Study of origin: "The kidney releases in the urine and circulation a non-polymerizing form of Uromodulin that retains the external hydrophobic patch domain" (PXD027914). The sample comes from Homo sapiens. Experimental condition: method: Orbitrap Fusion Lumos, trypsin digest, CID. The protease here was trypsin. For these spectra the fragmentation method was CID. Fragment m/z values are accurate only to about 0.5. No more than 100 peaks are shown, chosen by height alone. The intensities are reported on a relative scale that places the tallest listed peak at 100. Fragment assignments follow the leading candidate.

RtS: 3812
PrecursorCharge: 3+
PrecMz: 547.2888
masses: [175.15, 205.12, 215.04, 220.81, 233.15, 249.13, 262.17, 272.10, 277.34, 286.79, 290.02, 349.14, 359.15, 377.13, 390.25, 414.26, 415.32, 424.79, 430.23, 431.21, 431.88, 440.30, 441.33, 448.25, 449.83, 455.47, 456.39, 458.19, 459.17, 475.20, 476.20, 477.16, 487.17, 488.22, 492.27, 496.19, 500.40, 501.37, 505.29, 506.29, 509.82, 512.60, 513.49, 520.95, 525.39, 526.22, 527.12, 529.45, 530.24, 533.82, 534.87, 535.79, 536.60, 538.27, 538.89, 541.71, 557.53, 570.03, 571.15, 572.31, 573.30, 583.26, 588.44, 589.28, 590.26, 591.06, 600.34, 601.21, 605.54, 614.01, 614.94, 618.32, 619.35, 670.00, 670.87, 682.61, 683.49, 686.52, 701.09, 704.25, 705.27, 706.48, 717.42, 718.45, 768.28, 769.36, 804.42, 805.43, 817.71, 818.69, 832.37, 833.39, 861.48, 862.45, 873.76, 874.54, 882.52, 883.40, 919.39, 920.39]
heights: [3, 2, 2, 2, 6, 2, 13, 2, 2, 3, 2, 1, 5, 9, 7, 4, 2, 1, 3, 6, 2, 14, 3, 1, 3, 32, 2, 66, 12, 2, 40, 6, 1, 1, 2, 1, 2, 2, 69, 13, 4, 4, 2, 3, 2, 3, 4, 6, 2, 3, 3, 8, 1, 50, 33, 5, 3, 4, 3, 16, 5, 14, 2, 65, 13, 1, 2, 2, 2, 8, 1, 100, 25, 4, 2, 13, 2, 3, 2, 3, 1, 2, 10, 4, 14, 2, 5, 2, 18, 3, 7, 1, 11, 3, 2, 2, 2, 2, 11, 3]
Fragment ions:
  175.15 y1
  475.20 y3
  572.31 y4
  557.53 y8 2+
  614.01 y9 2+
  682.61 y10 2+
  455.47 y10 3+
  414.26 b3
  768.28 b6
  882.52 b7
  534.87 b8 2+
  583.26 b9 2+
  458.19 y3-NH3
  459.17 y3-NH3 isotope
  573.30 y4 isotope
  769.36 b6 isotope
Suggested sequence: LYHLIQNWPHYR (55%)